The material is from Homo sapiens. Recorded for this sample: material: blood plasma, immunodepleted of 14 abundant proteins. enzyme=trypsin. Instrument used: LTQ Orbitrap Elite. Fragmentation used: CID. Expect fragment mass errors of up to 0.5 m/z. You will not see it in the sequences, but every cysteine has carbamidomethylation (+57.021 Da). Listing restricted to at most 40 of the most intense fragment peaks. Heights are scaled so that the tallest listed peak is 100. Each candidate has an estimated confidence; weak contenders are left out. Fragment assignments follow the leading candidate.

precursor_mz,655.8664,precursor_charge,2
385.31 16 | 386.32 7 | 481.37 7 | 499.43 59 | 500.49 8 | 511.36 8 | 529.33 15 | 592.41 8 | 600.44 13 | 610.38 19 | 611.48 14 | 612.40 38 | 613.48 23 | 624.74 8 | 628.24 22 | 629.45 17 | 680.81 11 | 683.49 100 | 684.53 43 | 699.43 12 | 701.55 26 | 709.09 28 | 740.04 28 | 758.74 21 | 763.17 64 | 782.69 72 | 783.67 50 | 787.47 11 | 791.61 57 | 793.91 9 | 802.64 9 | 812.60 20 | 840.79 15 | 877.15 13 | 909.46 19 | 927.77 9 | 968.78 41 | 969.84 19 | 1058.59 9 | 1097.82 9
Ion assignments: y3+ +PLR 385.31 | y4+ +N 499.43 | y5+ +L 612.40 | y6+ +A 683.49 | y7+ +V 782.69 | y8+ +W 968.78 | y9+ +E 1097.82 | b4+ 529.33 | b5+ +V 628.24 | b6+ +A 699.43 | b7+ +L 812.60 | y4-H2O+ 481.37 | b4-H2O+ 511.36 | b5-H2O+ 610.38 | b8-NH3+ 909.46 | a5+ 600.44 | y4+ M+1 500.49 | y6+ M+1 684.53 | y8+ M+1 969.84
Candidates, best first:
* K(+27.99)GEWVALNPLR: 60%
* (+27.99)-KGEWVALNPLR: 30%
The peaks do not settle the modification site.
Protein match: Complement factor H (CFH, P08603)
Protein positions: 68-78
Taxon: Homo sapiens